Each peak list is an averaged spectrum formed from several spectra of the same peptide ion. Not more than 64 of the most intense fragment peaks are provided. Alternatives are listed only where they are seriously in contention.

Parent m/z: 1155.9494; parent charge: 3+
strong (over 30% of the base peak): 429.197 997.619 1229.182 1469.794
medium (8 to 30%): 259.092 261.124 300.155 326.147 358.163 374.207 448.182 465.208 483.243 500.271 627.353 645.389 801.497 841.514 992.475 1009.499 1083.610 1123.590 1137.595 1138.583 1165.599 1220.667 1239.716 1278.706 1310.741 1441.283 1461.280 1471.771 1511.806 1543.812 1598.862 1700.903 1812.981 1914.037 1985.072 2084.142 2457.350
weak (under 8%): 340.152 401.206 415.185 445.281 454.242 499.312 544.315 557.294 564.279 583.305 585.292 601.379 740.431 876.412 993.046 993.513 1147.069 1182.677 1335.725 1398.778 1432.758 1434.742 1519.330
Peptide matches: no confident match

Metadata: The analysed material came from Escherichia coli. The technique used to fragment the peptides was HCD.